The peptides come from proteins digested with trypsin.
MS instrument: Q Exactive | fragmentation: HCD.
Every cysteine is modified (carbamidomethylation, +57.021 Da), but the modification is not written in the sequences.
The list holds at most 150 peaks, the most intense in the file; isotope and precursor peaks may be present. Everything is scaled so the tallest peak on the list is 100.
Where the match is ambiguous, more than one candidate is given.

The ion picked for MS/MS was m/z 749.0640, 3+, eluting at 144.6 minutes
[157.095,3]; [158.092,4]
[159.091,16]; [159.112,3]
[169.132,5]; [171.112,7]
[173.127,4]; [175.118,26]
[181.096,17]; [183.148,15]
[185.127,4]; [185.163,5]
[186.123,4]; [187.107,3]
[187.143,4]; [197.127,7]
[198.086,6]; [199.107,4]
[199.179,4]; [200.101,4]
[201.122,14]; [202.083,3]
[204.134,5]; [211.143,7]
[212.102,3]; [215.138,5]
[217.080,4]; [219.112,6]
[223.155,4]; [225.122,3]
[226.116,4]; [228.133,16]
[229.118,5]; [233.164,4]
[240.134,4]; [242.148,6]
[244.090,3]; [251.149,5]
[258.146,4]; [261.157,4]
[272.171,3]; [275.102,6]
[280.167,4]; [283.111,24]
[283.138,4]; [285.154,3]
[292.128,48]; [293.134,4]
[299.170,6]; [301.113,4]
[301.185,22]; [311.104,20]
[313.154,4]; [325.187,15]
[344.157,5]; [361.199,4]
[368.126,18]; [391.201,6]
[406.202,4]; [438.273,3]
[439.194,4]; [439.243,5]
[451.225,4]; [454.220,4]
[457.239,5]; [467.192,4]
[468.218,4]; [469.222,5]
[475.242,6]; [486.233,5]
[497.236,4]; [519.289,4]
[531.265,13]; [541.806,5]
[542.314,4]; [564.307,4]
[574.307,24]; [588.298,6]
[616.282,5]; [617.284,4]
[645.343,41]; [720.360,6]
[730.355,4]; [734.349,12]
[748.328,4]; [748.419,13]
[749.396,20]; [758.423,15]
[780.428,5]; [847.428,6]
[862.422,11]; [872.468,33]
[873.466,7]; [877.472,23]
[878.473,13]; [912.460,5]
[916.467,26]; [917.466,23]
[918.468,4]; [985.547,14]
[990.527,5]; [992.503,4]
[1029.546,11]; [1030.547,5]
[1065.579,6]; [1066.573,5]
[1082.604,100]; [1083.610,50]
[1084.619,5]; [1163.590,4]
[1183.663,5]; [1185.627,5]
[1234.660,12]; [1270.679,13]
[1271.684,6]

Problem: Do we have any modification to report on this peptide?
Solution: No modification to report.

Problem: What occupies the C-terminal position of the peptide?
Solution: Residue: arginine (R).

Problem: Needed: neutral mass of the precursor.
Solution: Evaluating 3 × (m/z − 1.00728) gives 2244.170 Da.

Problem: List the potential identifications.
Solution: YQVSAQGIQSTPLNLAVNWR
ID confidence: 99%

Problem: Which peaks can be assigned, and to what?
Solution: y9 = 1082.604 | y9 M+1 = 1083.610 | b2 = 292.128 | y5 = 645.343 | y7 = 872.468 | y1 = 175.118 | y4 = 574.307 | int(TP-H2O) = 181.096 | W immonium = 159.091 | int(QV) = 228.133 | y6 = 758.423 | int(PLN) = 325.187 | int(PL-CO) = 183.148 | y8 = 985.547 | b5-H2O = 531.265 | y11 = 1270.679 | b7 = 734.349 | int(GI) = 171.112 | int(PL) = 211.143 | y7 M+1 = 873.466 | y11 M+1 = 1271.684 | b2-NH3 = 275.102 | b3 = 391.201 | y3 = 475.242 | int(IQ) = 242.148 | int(QGI) = 299.170 | b8 = 847.428 | y9-NH3 = 1065.579 | y10 = 1183.663 | int(SAQG) = 344.157 | y9 M+2 = 1084.619 | y9-NH3 M+1 = 1066.573 | y9++ = 541.806 | b11 = 1163.590 | y1-NH3 = 158.092 | int(LA) = 185.127 | int(TP) = 199.107 | int(AQ) = 200.101 | y2 = 361.199 | b2 M+1 = 293.134 | int(AVN) = 285.154 | int(VS) = 187.107 | int(VS-CO) = 159.112
Looks chimeric with: M(+15.99)YGVLPWNAFPGK (2+, m/z 748.37): y2 = 204.134 | y3 = 301.185 | b2 = 311.104 | b3 = 368.126 | b4 = 467.192 | y5 = 519.289 | y8 = 916.467 | y9 = 1029.546